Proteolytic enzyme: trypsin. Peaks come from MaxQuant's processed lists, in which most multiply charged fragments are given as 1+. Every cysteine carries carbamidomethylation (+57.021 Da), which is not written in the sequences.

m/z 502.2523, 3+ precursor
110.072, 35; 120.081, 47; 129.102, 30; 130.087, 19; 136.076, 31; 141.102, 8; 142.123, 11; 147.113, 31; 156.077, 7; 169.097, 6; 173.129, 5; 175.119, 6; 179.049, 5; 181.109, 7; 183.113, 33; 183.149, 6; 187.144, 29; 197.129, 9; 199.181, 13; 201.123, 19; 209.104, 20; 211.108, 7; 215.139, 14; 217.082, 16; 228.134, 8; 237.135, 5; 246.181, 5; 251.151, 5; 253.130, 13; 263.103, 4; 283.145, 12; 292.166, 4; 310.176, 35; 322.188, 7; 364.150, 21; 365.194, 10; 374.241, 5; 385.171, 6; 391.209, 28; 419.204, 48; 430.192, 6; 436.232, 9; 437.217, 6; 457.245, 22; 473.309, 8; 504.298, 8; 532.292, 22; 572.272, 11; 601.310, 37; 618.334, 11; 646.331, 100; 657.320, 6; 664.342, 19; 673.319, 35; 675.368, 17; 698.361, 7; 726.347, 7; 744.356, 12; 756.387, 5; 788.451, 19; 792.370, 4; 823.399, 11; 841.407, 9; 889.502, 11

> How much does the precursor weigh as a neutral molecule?
Computed: 1503.735 Da. Method: (m/z − 1.00728) × 3.

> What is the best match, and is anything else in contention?
EVAHLNPATDFYK
Est. probability: 0.99

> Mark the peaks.
147.11 -> y1, 310.18 -> y2, 457.25 -> y3, 572.27 -> y4, 673.32 -> y5, 744.36 -> y6, 841.41 -> y7, 437.22 -> b4, 664.34 -> b6, 129.10 -> y1-H2O, 130.09 -> y1-NH3, 292.17 -> y2-H2O, 726.35 -> y6-H2O, 823.40 -> y7-H2O, 211.11 -> b2-H2O, 419.20 -> b4-H2O, 532.29 -> b5-H2O, 646.33 -> b6-H2O, 201.12 -> a2, 141.10 -> internal PA-CO, 169.10 -> internal PA, 181.11 -> internal AH-CO, 209.10 -> internal AH, 217.08 -> internal TD, 228.13 -> internal LN, 251.15 -> internal HL, 263.10 -> internal DF, 322.19 -> internal AHL, 364.15 -> internal TDF, 365.19 -> internal HLN, 385.17 -> internal PATD, 436.23 -> internal AHLN, 110.07 -> Imm-H, 120.08 -> Imm-F, 136.08 -> Imm-Y

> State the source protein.
Protein transport protein Sec24A (LOC118281000, A0A9R0E1M7, Spodoptera frugiperda), residues 797 to 809; number of other genes with the same peptide: 2.

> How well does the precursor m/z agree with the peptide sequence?
The deviation from the calculated m/z of 502.2525 is -0.5 ppm.